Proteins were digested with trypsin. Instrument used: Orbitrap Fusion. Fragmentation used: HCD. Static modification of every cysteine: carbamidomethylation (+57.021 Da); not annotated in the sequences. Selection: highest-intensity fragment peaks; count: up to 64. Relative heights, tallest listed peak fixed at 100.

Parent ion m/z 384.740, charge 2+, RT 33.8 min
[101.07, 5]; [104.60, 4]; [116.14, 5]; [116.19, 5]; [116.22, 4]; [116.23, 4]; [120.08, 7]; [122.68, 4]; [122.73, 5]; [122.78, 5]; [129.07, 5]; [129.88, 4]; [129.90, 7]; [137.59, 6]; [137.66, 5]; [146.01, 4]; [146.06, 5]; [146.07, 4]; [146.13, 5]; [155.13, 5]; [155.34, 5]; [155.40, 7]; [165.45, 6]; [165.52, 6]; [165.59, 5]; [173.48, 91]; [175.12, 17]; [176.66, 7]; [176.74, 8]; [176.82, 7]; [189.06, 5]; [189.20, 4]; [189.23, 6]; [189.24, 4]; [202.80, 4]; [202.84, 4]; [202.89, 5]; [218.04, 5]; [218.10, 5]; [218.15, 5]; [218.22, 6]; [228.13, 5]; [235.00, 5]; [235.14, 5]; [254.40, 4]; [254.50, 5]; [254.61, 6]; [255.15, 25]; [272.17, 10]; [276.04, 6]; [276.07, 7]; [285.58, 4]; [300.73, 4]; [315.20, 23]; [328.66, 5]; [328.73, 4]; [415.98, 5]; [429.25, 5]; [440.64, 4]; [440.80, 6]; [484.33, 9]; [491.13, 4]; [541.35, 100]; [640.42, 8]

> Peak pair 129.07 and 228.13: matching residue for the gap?
The residue mass of valine (V) is 99.07, which matches the gap of 99.06.

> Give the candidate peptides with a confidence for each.
- GAVGVLPR [0.99]

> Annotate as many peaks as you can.
y5 = 541.35; y2-NH3 = 255.15; y1 = 175.12; y2 = 272.17; y4 = 484.33; y6 = 640.42; b3 = 228.13; b2 = 129.07; a2 = 101.07